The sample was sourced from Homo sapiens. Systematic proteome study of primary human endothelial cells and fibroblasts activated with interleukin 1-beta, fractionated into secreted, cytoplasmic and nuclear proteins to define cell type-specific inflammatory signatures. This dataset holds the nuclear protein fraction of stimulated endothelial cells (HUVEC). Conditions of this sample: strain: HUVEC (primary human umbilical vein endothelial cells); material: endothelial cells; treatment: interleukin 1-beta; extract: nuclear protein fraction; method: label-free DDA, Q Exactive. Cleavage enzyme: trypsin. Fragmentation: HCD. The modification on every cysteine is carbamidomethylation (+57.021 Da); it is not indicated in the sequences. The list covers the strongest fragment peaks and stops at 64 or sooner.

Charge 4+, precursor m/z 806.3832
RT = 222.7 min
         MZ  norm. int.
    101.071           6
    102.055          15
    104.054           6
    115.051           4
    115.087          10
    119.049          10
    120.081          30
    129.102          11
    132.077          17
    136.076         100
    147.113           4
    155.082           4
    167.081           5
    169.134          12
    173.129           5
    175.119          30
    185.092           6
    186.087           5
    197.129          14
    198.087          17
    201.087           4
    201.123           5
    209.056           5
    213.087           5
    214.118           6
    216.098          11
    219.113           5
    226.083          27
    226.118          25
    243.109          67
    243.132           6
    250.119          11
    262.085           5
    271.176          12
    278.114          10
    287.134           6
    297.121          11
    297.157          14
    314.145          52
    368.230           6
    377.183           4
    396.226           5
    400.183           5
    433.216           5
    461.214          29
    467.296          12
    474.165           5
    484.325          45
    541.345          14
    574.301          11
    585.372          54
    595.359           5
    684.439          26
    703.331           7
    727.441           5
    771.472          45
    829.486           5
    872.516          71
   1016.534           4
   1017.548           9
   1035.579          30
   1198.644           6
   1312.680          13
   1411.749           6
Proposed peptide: NQAFIEM[Oxidation]NTEEAANTMVNYYTSVTPVLR, probability 50%; else NQAFIEMNTEEAANTM[Oxidation]VNYYTSVTPVLR, probability 45%
Source protein: Polypyrimidine tract-binding protein 1 (PTBP1, P26599); Residues: 95-122; Protein's organism: Homo sapiens
Annotation for the leading candidate: 136.076 -> imm Y, 872.516 -> y8, 243.109 -> b2, 585.372 -> y5, 314.145 -> b3, 771.472 -> y7, 484.325 -> y4, 1035.579 -> y9, 120.081 -> imm F, 175.119 -> y1, 461.214 -> b4, 226.083 -> b2-NH3, 684.439 -> y6, 198.087 -> internal NT-H2O, 102.055 -> imm E, 197.129 -> internal PV, 1312.680 -> y11, 271.176 -> y2-NH3, 467.296 -> y4-NH3, 169.134 -> internal PV-CO, 574.301 -> b5, 250.119 -> internal NY-CO, 216.098 -> internal NT, 297.121 -> b3-NH3, 278.114 -> internal NY, 703.331 -> b6, 104.054 -> imm M, 243.132 -> internal IE, 1411.749 -> y12, 101.071 -> imm Q, 1198.644 -> y10, 214.118 -> internal VN, 287.134 -> internal ANT, 201.123 -> internal VT, 219.113 -> internal AF, 433.216 -> a4, 262.085 -> internal M[Oxidation]N, 186.087 -> internal AN, 173.129 -> internal VT-CO, 201.087 -> internal EA, 377.183 -> internal VNY